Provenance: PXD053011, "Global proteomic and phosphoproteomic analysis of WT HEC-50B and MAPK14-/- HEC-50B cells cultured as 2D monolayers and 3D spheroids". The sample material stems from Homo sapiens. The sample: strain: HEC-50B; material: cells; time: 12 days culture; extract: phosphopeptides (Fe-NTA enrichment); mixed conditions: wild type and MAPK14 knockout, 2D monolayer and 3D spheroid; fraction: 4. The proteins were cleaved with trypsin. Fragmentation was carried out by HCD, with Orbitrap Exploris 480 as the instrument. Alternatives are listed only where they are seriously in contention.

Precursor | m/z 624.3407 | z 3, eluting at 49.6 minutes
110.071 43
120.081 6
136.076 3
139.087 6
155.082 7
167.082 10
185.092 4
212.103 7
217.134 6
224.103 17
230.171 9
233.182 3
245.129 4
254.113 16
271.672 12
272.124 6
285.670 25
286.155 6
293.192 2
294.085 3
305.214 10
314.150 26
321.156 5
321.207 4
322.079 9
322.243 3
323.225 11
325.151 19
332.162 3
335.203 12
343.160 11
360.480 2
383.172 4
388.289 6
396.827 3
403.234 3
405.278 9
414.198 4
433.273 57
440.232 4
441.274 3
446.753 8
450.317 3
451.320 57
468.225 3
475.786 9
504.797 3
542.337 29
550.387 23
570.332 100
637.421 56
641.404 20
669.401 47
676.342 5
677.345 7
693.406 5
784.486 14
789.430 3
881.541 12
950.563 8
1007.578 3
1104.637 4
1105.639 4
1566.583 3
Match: [+304.2071]-QHVPGS[+79.9663]PFSVK[+304.2071]
Confidence: very strong
Next best: none
Mods: a TMTpro tag on the N-terminus, phosphorylation on S6 and a TMTpro tag on K11
Calculated monoisotopic mass: 1869.9999 Da
Matched intensity: 74%
Backbone bonds with an ion: 8 of 10
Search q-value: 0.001
Protein match: Filamin-A (FLNA, P21333)
Measured neutral mass: 1870.000 Da
Peptide ends: one end was not made by the enzyme
Residues the ladder does not order: P4-S6
Peak annotations:
110.071 43 imm. H
120.081 6 imm. F
136.076 3 unknown
139.087 6 unknown
155.082 7 internal-PG
167.082 10 unknown
185.092 4 unknown
212.103 7 unknown
217.134 6 internal-PF-CO
224.103 17 unknown
230.171 9 unknown
233.182 3 unknown
245.129 4 internal-PF
254.113 16 unknown
271.672 12 unknown
272.124 6 unknown
285.670 25 b2^2+
286.155 6 unknown
293.192 2 unknown
294.085 3 unknown
305.214 10 tag ion
314.150 26 internal-PFS-H2O
321.156 5 unknown
321.207 4 unknown
322.079 9 internal-PGS[+79.9663]
322.243 3 unknown
323.225 11 unknown
325.151 19 unknown
332.162 3 internal-PFS
335.203 12 b3^2+
343.160 11 unknown
360.480 2 unknown
383.172 4 unknown
388.289 6 unknown
396.827 3 unknown
403.234 3 b5-H2O^2+
405.278 9 a1
414.198 4 unknown
433.273 57 b1
440.232 4 unknown
441.274 3 y5^2+
446.753 8 b6-H3PO4^2+
450.317 3 unknown
451.320 57 y1
468.225 3 unknown
475.786 9 y6-H3PO4^2+
504.797 3 unknown
542.337 29 a2
550.387 23 y2
570.332 100 b2
637.421 56 y3
641.404 20 a3
669.401 47 b3
676.342 5 unknown
677.345 7 unknown
693.406 5 unknown
784.486 14 y4
789.430 3 unknown
881.541 12 y5
950.563 8 y6-H3PO4
1007.578 3 y7-H3PO4
1104.637 4 y8-H3PO4
1105.639 4 y8-H3PO4 isotope
1566.583 3 unknown